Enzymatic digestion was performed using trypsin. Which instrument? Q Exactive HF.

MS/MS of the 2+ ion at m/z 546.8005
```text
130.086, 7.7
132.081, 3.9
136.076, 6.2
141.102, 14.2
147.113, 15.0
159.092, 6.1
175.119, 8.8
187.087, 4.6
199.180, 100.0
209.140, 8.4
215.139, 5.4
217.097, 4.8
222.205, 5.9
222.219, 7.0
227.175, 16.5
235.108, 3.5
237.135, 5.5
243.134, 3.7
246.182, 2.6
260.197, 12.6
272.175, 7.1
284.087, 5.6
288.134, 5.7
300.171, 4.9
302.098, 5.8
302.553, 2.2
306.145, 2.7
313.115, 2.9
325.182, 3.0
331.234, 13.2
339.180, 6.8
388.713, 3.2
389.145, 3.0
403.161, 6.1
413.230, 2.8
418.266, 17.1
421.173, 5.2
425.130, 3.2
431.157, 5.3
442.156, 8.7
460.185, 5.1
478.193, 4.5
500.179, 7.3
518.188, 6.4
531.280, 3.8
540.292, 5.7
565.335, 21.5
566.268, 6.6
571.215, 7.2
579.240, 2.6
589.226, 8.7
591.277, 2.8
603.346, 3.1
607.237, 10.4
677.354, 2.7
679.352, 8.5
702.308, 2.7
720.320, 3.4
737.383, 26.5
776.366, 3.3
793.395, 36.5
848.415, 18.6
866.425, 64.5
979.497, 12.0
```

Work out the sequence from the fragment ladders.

In neutral form, the 2+ precursor at m/z 546.8005 has a mass of 1091.586 Da.

From a start of water plus a proton (19.018), the y ions read from the C-terminal end:
y1 147.113: +128.095 = K
y2 260.197: +113.084 = L/I
y3 331.234: +71.037 = A
y4 418.266: +87.032 = S
y5 565.335: +147.069 = F
y7 737.383: +172.048 = a gap, perhaps D + G
y8 866.425: +129.042 = E
Remaining mass between the last y ion and MH+: 226.17 = tentatively L/I + L/I

The steps fix {226.17}E{172.048}FSALK, where a mass stands for residues that they leave open. Mass does not tell L from I, so L stands for either.

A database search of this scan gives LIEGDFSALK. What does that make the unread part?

LI accounts for the 226.17 gap (calc. 226.168).
GD accounts for the 172.048 gap (calc. 172.048).
Its calculated mass is 1091.586 Da, and the precursor gives 1091.586.

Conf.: high, 99%
Identified fragments: 147.113 -> y1 | 260.197 -> y2 | 331.234 -> y3 | 418.266 -> y4 | 565.335 -> y5 | 737.383 -> y7 | 866.425 -> y8 | 227.175 -> b2 | 130.086 -> y1-17 | 848.415 -> y8-18 | 199.180 -> a2 | 215.139 -> internal IE-28 | 217.097 -> internal FS-18 | 235.108 -> internal FS | 243.134 -> internal IE | 284.087 -> internal EGD-18 | 288.134 -> internal FSA-18 | 302.098 -> internal EGD | 306.145 -> internal FSA | 421.173 -> internal DFSA